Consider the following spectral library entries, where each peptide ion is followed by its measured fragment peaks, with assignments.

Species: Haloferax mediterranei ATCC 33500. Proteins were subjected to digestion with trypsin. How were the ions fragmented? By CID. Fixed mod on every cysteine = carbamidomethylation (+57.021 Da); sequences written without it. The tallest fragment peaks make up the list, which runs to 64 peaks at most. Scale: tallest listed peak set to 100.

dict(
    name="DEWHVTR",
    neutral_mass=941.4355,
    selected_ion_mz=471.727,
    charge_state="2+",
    masses=[60.053,72.081,84.044,87.096,88.037,110.070,112.084,116.085,133.057,136.075,140.076,147.108,158.091,159.089,169.167,175.051,175.116,184.070,213.154,217.082,231.115,231.169,235.090,244.148,245.078,249.131,256.644,269.099,276.170,304.017,307.119,313.183,337.189,349.683,356.135,375.235,375.425,381.065,384.220,405.206,407.706,412.799,419.201,442.200,456.218,462.707,463.217,511.276,512.289,546.220,568.211,573.311,582.236,601.263,606.340,612.291,624.771,626.292,636.303,640.793,698.370,745.930,859.423,919.472],
    heights=[21,41,22,24,24,68,16,24,14,18,23,14,14,84,20,17,32,14,15,43,17,13,17,39,24,17,24,13,20,13,15,18,22,37,40,100,16,25,17,42,40,17,13,37,20,29,56,20,37,24,31,11,11,15,19,13,20,11,11,18,42,15,12,24],
    assignment=["","imm(V)","imm(E-H2O)","","","imm(H)","","","","","","","y1-NH3","imm(W)","","","y1","","","a2","","","","","b2","","","","y2","","","","","","","y3","","","","y6-H2O(2+)","","","","","","","precursor-NH3(2+)","","y4","","b4","","","","","","","","","","y5","","",""]
)
ID confidence: fairly confident, 95%

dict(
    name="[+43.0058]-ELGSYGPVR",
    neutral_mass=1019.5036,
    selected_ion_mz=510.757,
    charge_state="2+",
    masses=[72.082,74.061,84.046,86.098,102.055,117.066,130.088,136.078,145.061,147.114,173.057,173.133,175.118,185.095,197.129,201.129,243.132,286.138,296.159,343.158,351.173,359.185,369.173,373.224,385.212,392.868,415.728,421.933,428.266,437.848,438.184,454.719,465.510,471.216,489.261,492.822,494.152,498.175,502.245,514.218,539.212,541.715,544.269,553.281,571.258,571.914,575.237,587.322,588.804,591.330,608.577,609.256,614.262,614.591,633.743,678.358,706.273,706.767,706.812,732.765,735.379,736.370,829.322,848.453],
    heights=[14,10,13,74,48,15,9,9,22,10,100,18,12,9,16,14,9,21,14,31,10,22,9,10,10,15,14,12,48,12,15,15,14,11,34,10,10,10,15,9,9,16,14,16,11,19,13,10,9,16,20,16,35,34,9,32,12,17,9,10,49,15,11,41],
    assignment=["imm(V)","","","imm(L/I)","imm(E)","","","imm(Y)","a1","","b1","","y1","","int PV","","","b2","","b3","","y7-H2O(2+)","","","","","y8-H2O(2+)","","y4","","","","","","","","","","precursor-NH3(2+)","","","","","","","","b5-H2O","","","y5","","","","","","y6","","","","","y7","","","y8"]
)
ID confidence: fairly confident, 90%

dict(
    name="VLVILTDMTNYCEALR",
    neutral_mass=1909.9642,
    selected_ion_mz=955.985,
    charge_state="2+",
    masses=[70.063,86.095,104.050,116.068,127.086,157.131,175.117,185.125,187.142,199.068,206.121,215.138,253.189,276.067,277.119,288.200,298.189,312.095,330.162,348.121,359.242,370.253,431.157,464.289,488.286,500.300,513.745,516.262,571.340,644.335,648.313,741.066,741.711,809.922,811.378,817.397,828.844,866.047,874.376,896.167,903.468,924.367,925.418,926.409,927.472,933.188,946.503,947.044,947.195,953.239,960.145,988.023,1026.468,1034.013,1034.079,1043.520,1063.051,1111.081,1111.591,1112.065,1157.507,1168.596,1272.535,1373.572],
    heights=[15,100,22,10,19,23,36,25,21,15,11,8,9,10,17,10,11,8,12,9,10,10,9,11,8,8,11,8,10,9,28,15,10,12,16,11,8,8,11,11,13,8,21,12,9,11,13,9,11,8,9,13,17,10,10,9,11,11,20,8,9,8,15,12],
    assignment=["","imm(L/I)","imm(M)","","","","y1","","","","","","","","","y2","","","","int TDM","y3","","","","y4","","y8(2+)","","","","y5","","","","y6","","","","","","","","y7","","","","","","","","","","y8","","","","","","","","y9","","y10","y11"]
)
ID confidence: fairly confident, 90%